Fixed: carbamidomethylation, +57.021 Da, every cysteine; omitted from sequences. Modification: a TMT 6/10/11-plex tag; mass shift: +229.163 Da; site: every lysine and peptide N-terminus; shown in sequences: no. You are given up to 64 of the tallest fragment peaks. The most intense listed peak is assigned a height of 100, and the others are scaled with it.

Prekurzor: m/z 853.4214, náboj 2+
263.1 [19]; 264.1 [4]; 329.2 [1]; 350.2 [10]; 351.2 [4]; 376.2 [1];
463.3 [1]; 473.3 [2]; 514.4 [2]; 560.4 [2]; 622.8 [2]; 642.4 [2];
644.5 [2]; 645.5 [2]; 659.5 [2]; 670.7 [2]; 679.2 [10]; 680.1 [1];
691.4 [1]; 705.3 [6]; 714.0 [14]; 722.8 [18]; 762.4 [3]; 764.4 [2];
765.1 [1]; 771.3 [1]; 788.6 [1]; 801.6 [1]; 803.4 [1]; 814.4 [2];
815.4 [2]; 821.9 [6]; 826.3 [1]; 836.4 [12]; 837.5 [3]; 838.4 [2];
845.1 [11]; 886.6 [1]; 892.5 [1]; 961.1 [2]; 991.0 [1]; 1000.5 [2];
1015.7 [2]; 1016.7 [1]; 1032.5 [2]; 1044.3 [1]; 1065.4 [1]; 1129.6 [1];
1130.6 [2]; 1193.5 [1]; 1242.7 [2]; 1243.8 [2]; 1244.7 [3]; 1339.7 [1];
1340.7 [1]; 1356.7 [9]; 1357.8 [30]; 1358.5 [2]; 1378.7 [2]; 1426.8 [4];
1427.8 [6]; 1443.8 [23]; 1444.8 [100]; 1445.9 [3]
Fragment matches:
  263.1 y2 +PF
  350.2 y3 +S
  1015.7 b8
  1129.6 b9 +N
  1356.7 b11 +NL
  1443.8 b12 +S
  1426.8 b12-17
  351.2 y3 isotope
  1016.7 b8 isotope
Putative peptide: VGQQGDSNNNLSPF
Probability: 99%
Close rivals: none
PTMs: only the fixed ones; Calculated mass: 1704.8270 Da; Precursor mass error: +0.7 ppm; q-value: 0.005; Taxon: Homo sapiens; Measured neutral mass: 1704.828 Da

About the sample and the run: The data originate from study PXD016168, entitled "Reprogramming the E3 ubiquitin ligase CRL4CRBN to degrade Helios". The origin of the sample is Homo sapiens. Recorded for this sample: run type: fraction series; strain: Jurkat; material: cells; health: T-cell acute lymphoblastic leukemia cell line; time: 4 hours; tmt channels: vehicle (DMSO) x3, ALV1 1 µM, ALV2 1 µM; fraction: 11. Proteins were cut into peptides with trypsin. Note that the data were acquired on Orbitrap Fusion Lumos with CID fragmentation. Low-resolution MS/MS; allow 0.5 m/z on fragment masses.